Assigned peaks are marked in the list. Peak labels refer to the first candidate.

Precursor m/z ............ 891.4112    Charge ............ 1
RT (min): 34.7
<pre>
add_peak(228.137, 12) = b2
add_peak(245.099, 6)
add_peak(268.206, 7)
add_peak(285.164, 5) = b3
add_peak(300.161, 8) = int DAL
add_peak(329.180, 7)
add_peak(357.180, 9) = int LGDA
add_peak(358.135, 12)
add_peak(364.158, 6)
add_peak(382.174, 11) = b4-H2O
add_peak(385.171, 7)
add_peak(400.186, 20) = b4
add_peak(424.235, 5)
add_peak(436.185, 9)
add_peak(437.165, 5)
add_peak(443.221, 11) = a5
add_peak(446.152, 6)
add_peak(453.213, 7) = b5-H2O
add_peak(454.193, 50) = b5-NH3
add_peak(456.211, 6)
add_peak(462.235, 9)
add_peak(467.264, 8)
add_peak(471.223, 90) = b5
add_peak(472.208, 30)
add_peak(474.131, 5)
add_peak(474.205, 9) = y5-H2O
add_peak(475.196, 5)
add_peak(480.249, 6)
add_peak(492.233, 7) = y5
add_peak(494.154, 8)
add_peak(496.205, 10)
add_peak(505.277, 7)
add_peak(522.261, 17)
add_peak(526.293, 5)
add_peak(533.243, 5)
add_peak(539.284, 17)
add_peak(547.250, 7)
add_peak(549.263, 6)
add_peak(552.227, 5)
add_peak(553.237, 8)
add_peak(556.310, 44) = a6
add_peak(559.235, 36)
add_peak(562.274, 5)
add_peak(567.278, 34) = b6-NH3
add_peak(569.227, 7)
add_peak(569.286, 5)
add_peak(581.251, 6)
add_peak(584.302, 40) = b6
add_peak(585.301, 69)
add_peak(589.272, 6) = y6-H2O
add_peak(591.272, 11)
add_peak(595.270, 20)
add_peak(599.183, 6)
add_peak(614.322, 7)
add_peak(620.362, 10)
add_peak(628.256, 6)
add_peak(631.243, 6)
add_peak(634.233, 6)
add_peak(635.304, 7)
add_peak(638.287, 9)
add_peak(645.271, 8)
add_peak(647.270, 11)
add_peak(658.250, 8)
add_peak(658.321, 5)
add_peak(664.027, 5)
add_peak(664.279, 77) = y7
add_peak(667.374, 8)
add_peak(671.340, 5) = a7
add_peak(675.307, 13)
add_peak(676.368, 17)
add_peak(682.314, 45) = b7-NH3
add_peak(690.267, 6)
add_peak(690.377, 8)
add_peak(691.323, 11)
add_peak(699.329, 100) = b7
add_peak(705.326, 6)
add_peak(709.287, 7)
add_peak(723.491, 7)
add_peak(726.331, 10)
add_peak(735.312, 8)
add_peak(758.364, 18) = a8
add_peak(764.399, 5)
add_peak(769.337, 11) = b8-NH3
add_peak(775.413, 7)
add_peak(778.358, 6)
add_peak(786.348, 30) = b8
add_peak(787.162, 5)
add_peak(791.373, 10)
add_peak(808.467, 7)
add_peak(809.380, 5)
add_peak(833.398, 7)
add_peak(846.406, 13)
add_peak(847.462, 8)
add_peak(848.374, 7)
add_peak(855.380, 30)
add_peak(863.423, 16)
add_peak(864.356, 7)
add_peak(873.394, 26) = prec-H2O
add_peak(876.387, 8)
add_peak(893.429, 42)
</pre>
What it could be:
* NLGDALDSS [almost certain]
PTMs: none; Backbone bonds with an ion: 7 of 8; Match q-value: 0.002; Protein match: Keratin, type I cytoskeletal 18 (KRT18, P05783); Measured neutral mass: 890.404 Da

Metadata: The sample originates from Homo sapiens. Experimental condition: material: pancreatic islets; clinical group: non-diabetic donor; treatment: none (untreated); extract: HLA class I-bound peptides (W6/32 immunoprecipitation). There was no protease digestion in this experiment. The measurements were made on timsTOF SCP.